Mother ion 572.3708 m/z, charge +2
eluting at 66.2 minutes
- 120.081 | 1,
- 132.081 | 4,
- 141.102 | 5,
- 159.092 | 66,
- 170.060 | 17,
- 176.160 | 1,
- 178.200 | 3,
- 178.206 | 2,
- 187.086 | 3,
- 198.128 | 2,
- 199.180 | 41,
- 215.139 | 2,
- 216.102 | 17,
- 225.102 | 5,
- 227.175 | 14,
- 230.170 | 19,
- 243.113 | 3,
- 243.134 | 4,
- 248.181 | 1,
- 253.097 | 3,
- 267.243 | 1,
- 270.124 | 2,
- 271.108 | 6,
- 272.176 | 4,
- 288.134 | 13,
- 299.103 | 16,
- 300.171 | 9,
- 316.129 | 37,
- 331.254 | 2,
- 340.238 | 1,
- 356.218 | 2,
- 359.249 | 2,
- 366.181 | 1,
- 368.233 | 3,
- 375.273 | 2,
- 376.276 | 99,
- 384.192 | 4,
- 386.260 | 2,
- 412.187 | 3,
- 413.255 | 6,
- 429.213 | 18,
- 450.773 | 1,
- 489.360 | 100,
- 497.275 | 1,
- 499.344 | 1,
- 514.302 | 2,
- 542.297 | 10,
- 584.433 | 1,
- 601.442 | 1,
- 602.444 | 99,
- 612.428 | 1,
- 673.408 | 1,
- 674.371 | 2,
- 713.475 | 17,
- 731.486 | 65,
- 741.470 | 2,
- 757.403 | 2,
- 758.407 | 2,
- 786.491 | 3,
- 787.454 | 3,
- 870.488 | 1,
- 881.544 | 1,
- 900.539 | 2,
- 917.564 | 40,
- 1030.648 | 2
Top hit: IIWELIK(+229.16) (prob. 0.50); alternatively LIWEILK(+229.16) (prob. 0.50)
Annotation (first sequence): 376.276 -> y1; 489.360 -> y2; 602.444 -> y3; 731.486 -> y4; 917.564 -> y5; 1030.648 -> y6; 227.175 -> b2; 413.255 -> b3; 542.297 -> b4; 359.249 -> y1-17; 584.433 -> y3-18; 713.475 -> y4-18; 900.539 -> y5-17; 450.773 -> y5-17(2+); 199.180 -> a2; 514.302 -> a4; 215.139 -> int EL-28; 243.134 -> int EL; 272.176 -> int IW-28; 288.134 -> int WE-28; 300.171 -> int IW; 316.129 -> int WE; 356.218 -> int ELI; 429.213 -> int IWE; 159.092 -> imm W; 230.170 -> tag ion

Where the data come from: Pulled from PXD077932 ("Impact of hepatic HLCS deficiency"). The sample was prepared from Mus musculus. Recorded for this sample: run type: fraction series; material: liver; genotype: Hlcs floxed; time: 24 h fasted; tmt mix: eGFP-injected control and iCre-injected Hlcs liver knockout; fraction: 11. The protease used was trypsin. Acquisition details: instrument Orbitrap Fusion Lumos, fragmentation HCD.